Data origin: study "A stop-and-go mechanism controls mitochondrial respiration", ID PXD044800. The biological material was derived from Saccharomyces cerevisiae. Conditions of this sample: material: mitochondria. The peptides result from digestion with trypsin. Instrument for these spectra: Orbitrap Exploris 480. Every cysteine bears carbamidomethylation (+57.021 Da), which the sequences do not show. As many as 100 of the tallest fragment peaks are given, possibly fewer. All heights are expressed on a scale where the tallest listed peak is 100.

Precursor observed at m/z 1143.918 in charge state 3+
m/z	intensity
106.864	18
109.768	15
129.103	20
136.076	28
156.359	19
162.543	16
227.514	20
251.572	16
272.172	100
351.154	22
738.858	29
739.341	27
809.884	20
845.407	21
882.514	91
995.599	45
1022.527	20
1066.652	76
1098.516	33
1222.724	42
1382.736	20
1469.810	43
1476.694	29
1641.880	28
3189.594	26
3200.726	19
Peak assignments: 272.172 (y2); 882.514 (y8); 995.599 (y9); 1066.652 (y10); 1222.724 (y12); 1382.736 (y13); 1469.810 (y14); 1641.880 (y16); 1098.516 (b10); 1476.694 (b13); 738.858 (b13++); 809.884 (b15++); 845.407 (b16++); 136.076 (imm. Y)
Top hit: SHPM[+15.9949]STSQLLTNYAAAVTASCGVALGLNNLVPR (90%)
Mods: oxidation on M4
Calculated monoisotopic mass: 3428.7181 Da
Explained intensity: 72%
Bond coverage: 12 of 32
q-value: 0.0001
Protein match: Sideroflexin FSF1 (FSF1, Q12029)